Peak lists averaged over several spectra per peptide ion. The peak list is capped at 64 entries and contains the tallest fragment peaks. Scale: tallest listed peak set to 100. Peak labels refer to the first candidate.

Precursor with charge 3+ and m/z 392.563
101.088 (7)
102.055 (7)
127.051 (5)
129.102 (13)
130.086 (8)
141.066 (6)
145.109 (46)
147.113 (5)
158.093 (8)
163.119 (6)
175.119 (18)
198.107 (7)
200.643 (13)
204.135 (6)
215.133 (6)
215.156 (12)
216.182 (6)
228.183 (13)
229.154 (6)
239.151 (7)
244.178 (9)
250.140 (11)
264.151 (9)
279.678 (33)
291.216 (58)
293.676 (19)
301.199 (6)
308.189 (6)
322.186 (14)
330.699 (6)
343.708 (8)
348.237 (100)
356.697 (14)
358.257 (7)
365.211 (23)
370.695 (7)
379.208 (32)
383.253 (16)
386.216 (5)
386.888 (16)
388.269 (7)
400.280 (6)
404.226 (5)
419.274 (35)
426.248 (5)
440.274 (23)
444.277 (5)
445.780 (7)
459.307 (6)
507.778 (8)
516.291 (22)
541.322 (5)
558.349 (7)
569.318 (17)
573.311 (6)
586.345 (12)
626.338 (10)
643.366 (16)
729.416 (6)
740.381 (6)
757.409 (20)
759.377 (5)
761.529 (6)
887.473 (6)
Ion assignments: 291.216 = y1; 348.237 = y2; 419.274 = y3; 244.178 = b1; 400.280 = b2; 200.643 = b2²⁺; 229.154 = b3²⁺; 586.345 = b4; 293.676 = b4²⁺; 643.366 = b5; 322.186 = b5²⁺; 757.409 = b6; 379.208 = b6²⁺; 516.291 = y4-NH3; 573.311 = y5-NH3; 759.377 = y7-NH3; 383.253 = b2-NH3; 440.274 = b3-NH3; 569.318 = b4-NH3; 626.338 = b5-NH3; 740.381 = b6-NH3; 370.695 = b6-NH3²⁺; 216.182 = a1; 558.349 = a4; 729.416 = a6; 386.888 = p-NH3³⁺; 102.055 = Imm-E; 145.109 = tag ion
Possible sequences: {"(+144.10)-VRGEGNAGK(+144.10)": "firm"}
Modified residues: an iTRAQ 4-plex tag on the N-terminus and an iTRAQ 4-plex tag on K9
Chemical formula: C43[13C]6H86N16[15N]2O15
Calculated monoisotopic mass: 1174.6662 Da
Share of listed intensity explained: 63%

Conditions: The sample analysed here came from Arabidopsis thaliana. For these spectra the fragmentation method was HCD.